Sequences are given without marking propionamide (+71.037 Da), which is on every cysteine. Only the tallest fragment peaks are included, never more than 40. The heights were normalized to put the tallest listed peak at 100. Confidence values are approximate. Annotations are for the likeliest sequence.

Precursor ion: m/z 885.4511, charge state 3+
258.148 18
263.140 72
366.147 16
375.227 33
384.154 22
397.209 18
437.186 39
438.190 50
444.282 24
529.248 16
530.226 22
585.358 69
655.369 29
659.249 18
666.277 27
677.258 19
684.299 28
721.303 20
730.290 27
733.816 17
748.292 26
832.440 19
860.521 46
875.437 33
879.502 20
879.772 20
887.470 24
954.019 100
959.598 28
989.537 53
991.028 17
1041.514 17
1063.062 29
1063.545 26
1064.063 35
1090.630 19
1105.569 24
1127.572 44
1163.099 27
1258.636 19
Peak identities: 375.227 -> y3, 585.358 -> y5, 860.521 -> y7, 959.598 -> y8, 1090.630 -> y9, 954.019 -> y16 2+, 989.537 -> y17 2+, 1063.062 -> y18 2+, 1127.572 -> y19 2+, 1163.099 -> y20 2+, 530.226 -> b6, 677.258 -> b7, 748.292 -> b8, 258.148 -> y2-H2O, 384.154 -> b5-NH3, 659.249 -> b7-H2O, 730.290 -> b8-H2O, 879.772 -> parent-NH3 3+
Best hit: GGTNAEM(+15.99)APQIDYTVMVFKPIVEK
Estimated confidence: probable
PTMs: oxidation on M7 | Calculated monoisotopic mass: 2653.3132 Da | Share of listed intensity explained: 51% | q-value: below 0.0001 | Protein: RNA 3'-terminal phosphate cyclase (RTCA, O00442) | Position in protein: 123-146 | Observed mass: 2653.331 Da

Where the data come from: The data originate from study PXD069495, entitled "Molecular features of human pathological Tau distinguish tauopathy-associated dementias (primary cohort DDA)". Species: Homo sapiens. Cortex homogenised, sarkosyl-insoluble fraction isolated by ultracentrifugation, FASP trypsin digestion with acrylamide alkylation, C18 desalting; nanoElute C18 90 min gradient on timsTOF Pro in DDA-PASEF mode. Conditions of this sample: material: cerebral cortex; clinical group: chronic traumatic encephalopathy; extract: sarkosyl-insoluble fraction. Cleavage enzyme: trypsin. Acquisition instrument: timsTOF Pro.